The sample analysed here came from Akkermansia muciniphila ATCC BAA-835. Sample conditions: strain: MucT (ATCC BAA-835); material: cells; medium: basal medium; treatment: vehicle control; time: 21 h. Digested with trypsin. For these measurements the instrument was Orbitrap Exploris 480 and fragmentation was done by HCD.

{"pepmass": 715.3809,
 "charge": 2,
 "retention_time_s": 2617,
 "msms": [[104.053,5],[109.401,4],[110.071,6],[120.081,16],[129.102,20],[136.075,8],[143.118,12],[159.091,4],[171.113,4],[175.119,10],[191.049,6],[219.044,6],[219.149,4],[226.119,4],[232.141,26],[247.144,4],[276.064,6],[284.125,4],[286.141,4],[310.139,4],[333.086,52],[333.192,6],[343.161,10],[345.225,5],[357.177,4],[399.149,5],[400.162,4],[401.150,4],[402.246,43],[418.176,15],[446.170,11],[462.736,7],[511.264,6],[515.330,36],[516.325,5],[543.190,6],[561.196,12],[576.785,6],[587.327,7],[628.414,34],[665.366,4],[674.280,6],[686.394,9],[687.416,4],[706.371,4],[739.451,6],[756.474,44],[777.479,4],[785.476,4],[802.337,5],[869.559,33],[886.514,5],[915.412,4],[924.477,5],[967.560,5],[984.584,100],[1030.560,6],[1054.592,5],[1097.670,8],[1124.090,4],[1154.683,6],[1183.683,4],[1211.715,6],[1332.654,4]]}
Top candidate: DCGGIDLQILGIGR
How sure: 99%
Error: +5.4 ppm
Explained intensity: 73%
Source protein: Glucosamine-6-phosphate deaminase (nagB, B2UN29)
Protein positions: 184-197
Precursor neutral mass: 1428.747 Da
Order not shown by the fragments: D1-C2
Fragment ions: GI-CO internal 143.12, GI internal 171.11, y1 175.12, a2 191.05, b2 219.04, y2 232.14, b3 276.06, GID internal 286.14, b4 333.09, GGID internal 343.16, y3 345.23, DLQ internal 357.18, y4 402.25, a5 418.18, b5 446.17, y5 515.33, b6-H2O 543.19, b6 561.20, y6 628.41, b7 674.28, p-H2O 2+ 706.37, y7-NH3 739.45, y7 756.47, b8 802.34, y8 869.56, y9-NH3 967.56, y9 984.58, y10 1097.67, y11 1154.68, y12 1211.72